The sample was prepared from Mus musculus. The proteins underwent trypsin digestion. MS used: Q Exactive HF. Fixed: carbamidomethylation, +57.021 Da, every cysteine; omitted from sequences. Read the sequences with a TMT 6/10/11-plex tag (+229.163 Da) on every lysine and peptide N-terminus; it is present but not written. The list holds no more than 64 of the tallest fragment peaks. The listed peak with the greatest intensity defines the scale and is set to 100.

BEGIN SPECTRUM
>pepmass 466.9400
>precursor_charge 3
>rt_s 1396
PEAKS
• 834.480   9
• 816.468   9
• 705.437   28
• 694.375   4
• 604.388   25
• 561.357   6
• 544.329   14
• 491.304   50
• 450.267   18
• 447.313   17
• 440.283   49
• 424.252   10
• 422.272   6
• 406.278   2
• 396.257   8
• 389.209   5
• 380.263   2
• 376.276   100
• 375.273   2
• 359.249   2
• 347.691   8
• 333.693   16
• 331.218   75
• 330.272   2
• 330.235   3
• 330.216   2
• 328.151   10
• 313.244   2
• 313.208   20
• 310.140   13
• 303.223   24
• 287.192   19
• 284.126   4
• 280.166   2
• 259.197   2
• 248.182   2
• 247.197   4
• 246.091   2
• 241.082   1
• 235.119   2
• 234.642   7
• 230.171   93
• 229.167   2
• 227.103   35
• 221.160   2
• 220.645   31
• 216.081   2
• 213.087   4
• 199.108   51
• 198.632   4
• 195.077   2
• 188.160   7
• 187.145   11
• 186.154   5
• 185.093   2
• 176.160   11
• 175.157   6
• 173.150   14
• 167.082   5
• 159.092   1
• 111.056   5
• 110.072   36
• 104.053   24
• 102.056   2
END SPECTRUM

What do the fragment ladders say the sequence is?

The precursor ion (m/z 466.9400, charge 3+) has a neutral mass of 1397.798 Da.

Starting from water plus a proton (19.018), the y series reads from the C-terminus:
y1 376.276: +357.258 = K(+229.16)
y2 491.304: +115.028 = D
y3 604.388: +113.084 = L/I
y4 705.437: +101.049 = T
y5 834.480: +129.043 = E
Step from the last y ion to MH+: 564.33 = an open gap

Reading the b ions from the N-terminus, with a proton (1.007) as the start:
b1 331.218: +330.211 = T with the terminal +229.16
b 694.375: +363.157 = an open gap

The complement of y 834.480 lies 234.11 from b 331.218: possibly A + Y, or F + S, or H + P (order not shown)

Partial sequence: T[234.11 Da]ETLDK. Each L may be isoleucine.

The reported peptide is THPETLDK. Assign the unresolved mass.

HP accounts for the 234.11 gap (calc. 234.112).
The whole peptide comes to 1397.792 Da, against 1397.798 measured.

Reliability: 99%
Matched peaks: 376.276 = y1, 230.171 = intact tag, 331.218 = b1, 199.108 = int PE-CO, 491.304 = y2, 440.283 = a2, 110.072 = imm H, 227.103 = int PE, 705.437 = y4, 604.388 = y3, 303.223 = a1, 450.267 = b2-H2O, 310.140 = int PET-H2O, 328.151 = int PET, 834.480 = y5, 816.468 = y5-H2O, 347.691 = b4²⁺, 234.642 = b2²⁺, 389.209 = b5-H2O²⁺, 694.375 = b4, 235.119 = int HP, 359.249 = y1-NH3, 102.056 = imm E